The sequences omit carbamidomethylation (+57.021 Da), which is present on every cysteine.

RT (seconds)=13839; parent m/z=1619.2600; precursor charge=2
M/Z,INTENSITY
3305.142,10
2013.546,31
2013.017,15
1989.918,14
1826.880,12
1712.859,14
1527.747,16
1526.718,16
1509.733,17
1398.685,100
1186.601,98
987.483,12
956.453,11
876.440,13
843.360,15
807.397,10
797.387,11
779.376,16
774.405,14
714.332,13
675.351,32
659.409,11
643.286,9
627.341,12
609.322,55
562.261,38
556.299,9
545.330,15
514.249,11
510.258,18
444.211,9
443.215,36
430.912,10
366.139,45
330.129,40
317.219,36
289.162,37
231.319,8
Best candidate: SVFDSLNLEEIYNSVQPDPESVVLGTDGGR as its M+1 isotope (more likely than not, 80%) or SVFDSLNLEEIYN[+0.9840]SVQPDPESVVLGTDGGR (less likely, 5%) or something unlisted (less likely, 15%)
Species: Homo sapiens
Neutral mass: 3236.505 Da (M+1 peak)
Assigned peaks (top candidate): y14 at 1398.685 | y12 at 1186.601 | y6 at 562.261 | y3 at 289.162 | y7 at 675.351 | y15-NH3 at 1509.733 | y15 at 1526.718 | y17 at 1712.859 | y8 at 774.405 | y19 at 1989.918 | b8 at 876.440 | b9-H2O at 987.483 | y18 at 1826.880

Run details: The sample originates from Homo sapiens. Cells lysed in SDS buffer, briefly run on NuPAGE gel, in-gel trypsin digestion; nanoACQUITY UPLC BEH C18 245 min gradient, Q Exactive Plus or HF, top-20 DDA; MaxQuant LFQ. The sample: strain: OVISE; material: cultured cells; genotype: ARID1A mutant with tet-inducible wild-type ARID1A; treatment: vehicle (DMSO); time: 96 h; medium: RPMI 1640 with 10% fetal calf serum. Ions fragmented via HCD.